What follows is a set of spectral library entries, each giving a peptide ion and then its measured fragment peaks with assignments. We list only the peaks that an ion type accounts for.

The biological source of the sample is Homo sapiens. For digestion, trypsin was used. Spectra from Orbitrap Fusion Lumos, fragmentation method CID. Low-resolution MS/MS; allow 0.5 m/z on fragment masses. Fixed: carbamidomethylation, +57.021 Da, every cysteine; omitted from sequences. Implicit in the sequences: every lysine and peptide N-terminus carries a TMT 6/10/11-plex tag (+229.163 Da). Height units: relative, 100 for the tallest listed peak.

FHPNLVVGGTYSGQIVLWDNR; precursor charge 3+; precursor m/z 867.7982
363.24|12.6 (b4++)
404.26|15.6 (y3)
419.91|23.8 (b5++)
469.49|27.6 (b6++)
514.33|16.1 (b2)
519.05|24.1 (b7++)
547.65|12.0 (b8++)
576.16|10.5 (b9++)
590.39|40.7 (y4)
591.34|15.8 (y4 isotope)
617.60|33.2 (b10-H2O++)
626.68|16.3 (b10++)
699.19|26.2 (b11-H2O++)
703.44|46.8 (y5)
704.45|14.2 (y5 isotope)
707.85|10.4 (b11++)
742.82|14.9 (y20+++ or b12-H2O++)
751.87|31.1 (b12++)
802.55|32.8 (y6)
803.62|19.5 (y6 isotope)
833.15|47.6 (y15++)
835.18|10.8 (b14-H2O++)
844.35|50.8 (b14++)
900.47|20.7 (b15++)
915.63|13.6 (y7)
937.60|12.1 (b6)
950.49|100.0 (b16++)
1006.55|24.0 (b17++)
1036.74|16.4 (b7)
1100.07|61.2 (b18++)
1100.74|20.8 (y9)
1101.75|15.0 (y9 isotope)
1157.56|23.2 (b19++)
1187.74|21.3 (y10)
1188.81|17.9 (y10 isotope)
How sure: high

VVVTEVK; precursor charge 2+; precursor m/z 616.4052
301.26|20.4 (a1)
329.28|48.7 (b1)
376.30|56.0 (y1)
377.27|3.6 (y1 isotope)
400.37|6.3 (a2)
428.35|58.1 (b2)
475.40|44.7 (y2)
499.45|4.5 (a3)
527.46|50.0 (b3)
586.47|38.7 (y3-H2O)
604.53|28.4 (y3)
607.44|28.2 (precursor-H2O++)
610.52|32.2 (b4-H2O)
628.42|29.3 (b4)
629.38|10.0 (b4 isotope)
687.51|7.8 (y4-H2O)
705.53|61.7 (y4)
739.48|5.5 (b5-H2O)
757.58|38.3 (b5)
804.57|69.6 (y5)
828.59|4.7 (a6)
856.63|28.5 (b6)
903.68|100.0 (y6)
How sure: high

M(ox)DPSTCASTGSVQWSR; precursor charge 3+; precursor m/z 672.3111
262.19|13.0 (y2)
448.33|35.2 (y3)
449.35|10.4 (y3 isotope)
492.29|8.0 (b2)
504.69|32.2 (y9++ or b7++)
548.52|25.5 (b8++)
576.35|59.8 (y4)
577.42|30.5 (y4 isotope)
590.04|87.1 (b9-H2O++)
618.31|29.1 (b10-H2O++)
711.77|100.0 (b12-H2O++)
777.48|11.4 (b5)
778.49|5.9 (b5 isotope)
801.51|6.5 (y7-H2O)
819.48|49.3 (y7)
920.63|13.7 (y8)
1007.64|10.0 (y9)
1008.58|24.7 (b7)
1009.59|13.9 (b7 isotope)
How sure: high

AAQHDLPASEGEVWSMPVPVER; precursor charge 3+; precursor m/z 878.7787
376.87|12.4 (b5++)
433.62|11.4 (b6++)
500.38|36.5 (y4 or b3)
517.57|6.4 (b8++)
625.77|15.9 (b10++)
696.52|74.9 (y6)
718.64|69.0 (b12++)
752.51|12.2 (b5)
768.33|100.0 (b13++)
827.55|20.3 (y7)
847.63|42.3 (b6-H2O)
861.34|38.7 (b14++)
865.57|22.7 (b6)
895.83|25.8 (b15-H2O++ or b15-NH3++)
904.90|30.6 (b15++)
914.63|36.6 (y8)
970.40|17.2 (b16++)
1068.50|18.0 (y19++ or b18++)
1100.66|27.6 (y9)
1199.73|6.8 (y10)
How sure: high

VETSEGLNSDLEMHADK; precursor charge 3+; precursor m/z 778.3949
376.31|52.9 (y1)
415.72|15.7 (y5++)
458.33|7.2 (b2)
491.36|53.3 (y2)
536.86|35.1 (y7++)
559.38|10.8 (b3)
562.43|100.0 (y3)
563.44|7.4 (y3 isotope)
573.89|9.8 (b9++)
622.60|12.4 (b10-H2O++)
637.83|8.5 (y9++)
646.41|14.2 (b4)
687.91|6.9 (b11++)
694.84|9.2 (y10++)
699.51|74.1 (y4)
743.72|9.0 (b12-H2O++)
752.58|6.9 (b12++)
757.55|7.8 (b5-H2O)
830.54|35.3 (y5)
832.50|24.1 (b6)
877.59|6.4 (b14-H2O++)
886.52|53.2 (b14++)
887.92|9.0 (y14++)
922.02|43.6 (b15++)
938.52|6.9 (y15++)
945.66|43.1 (b7)
959.59|35.8 (y6)
960.57|23.4 (y6 isotope)
979.54|32.6 (b16++)
1003.04|8.4 (y16++)
1059.64|15.4 (b8)
1072.72|6.4 (y7)
1146.72|7.9 (b9)
1261.69|49.7 (b10)
1374.79|10.4 (b11)
1503.88|29.1 (b12)
1634.88|36.6 (b13)
How sure: high

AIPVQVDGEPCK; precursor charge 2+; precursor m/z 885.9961
273.24|12.9 (a1)
301.25|42.5 (b1)
376.30|9.0 (y1)
386.40|21.4 (a2)
414.31|90.4 (b2)
415.29|26.4 (b2 isotope)
633.44|100.0 (y3)
634.49|55.3 (y3 isotope)
738.49|11.0 (b5)
819.51|78.8 (y5)
837.60|17.9 (b6)
838.59|12.4 (b6 isotope)
934.51|19.3 (y6)
935.50|23.9 (b7-NH3)
936.61|5.2 (b7-NH3 isotope)
952.66|52.0 (b7)
1033.70|11.4 (y7)
1138.77|29.2 (b9)
1340.79|5.7 (y10-NH3)
1357.81|84.9 (y10)
How sure: high